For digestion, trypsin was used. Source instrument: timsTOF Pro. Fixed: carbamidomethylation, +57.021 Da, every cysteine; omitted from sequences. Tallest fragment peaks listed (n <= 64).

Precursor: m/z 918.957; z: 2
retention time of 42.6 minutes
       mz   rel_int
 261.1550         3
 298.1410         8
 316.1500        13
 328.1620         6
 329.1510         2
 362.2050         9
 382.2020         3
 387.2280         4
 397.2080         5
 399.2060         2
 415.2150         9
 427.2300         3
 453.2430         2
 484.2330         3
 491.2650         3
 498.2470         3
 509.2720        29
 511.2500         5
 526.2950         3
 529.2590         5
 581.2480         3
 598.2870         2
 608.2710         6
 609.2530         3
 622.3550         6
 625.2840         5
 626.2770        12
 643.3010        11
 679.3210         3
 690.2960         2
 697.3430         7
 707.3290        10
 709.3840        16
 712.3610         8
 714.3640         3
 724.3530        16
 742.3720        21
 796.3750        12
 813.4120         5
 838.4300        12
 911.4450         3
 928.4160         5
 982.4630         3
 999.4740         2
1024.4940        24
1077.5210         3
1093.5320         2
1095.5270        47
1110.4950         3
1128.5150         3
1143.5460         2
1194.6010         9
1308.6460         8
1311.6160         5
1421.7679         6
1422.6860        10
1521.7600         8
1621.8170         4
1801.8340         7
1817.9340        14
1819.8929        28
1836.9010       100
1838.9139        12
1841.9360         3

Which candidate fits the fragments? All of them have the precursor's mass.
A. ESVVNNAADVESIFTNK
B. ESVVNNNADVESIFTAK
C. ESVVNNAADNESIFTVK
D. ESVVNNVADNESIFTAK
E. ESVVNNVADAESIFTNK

Choice E (ESVVNNVADAESIFTNK). Series b and y, matched ions: 16 for A, 8 for B, 8 for C, 12 for D and 20 for E.

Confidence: 99%
Labelled peaks: 261.1550 y2; 298.1410 b3-H2O; 316.1500 b3; 328.1620 internal VNN; 362.2050 y3; 397.2080 b4-H2O; 415.2150 b4; 427.2300 internal VVNN; 491.2650 y4-H2O; 509.2720 y4; 511.2500 b5-H2O; 529.2590 b5; 622.3550 y5; 626.2770 b6-NH3; 643.3010 b6; 709.3840 y6; 724.3530 b7-H2O; 742.3720 b7; 796.3750 b8-NH3; 813.4120 b8; 838.4300 y7; 999.4740 b10; 1024.4940 y9; 1077.5210 y10-H2O; 1095.5270 y10; 1110.4950 b11-H2O; 1128.5150 b11; 1194.6010 y11; 1308.6460 y12; 1311.6160 b13-NH3; 1422.6860 y13; 1521.7600 y14; 1836.9010 p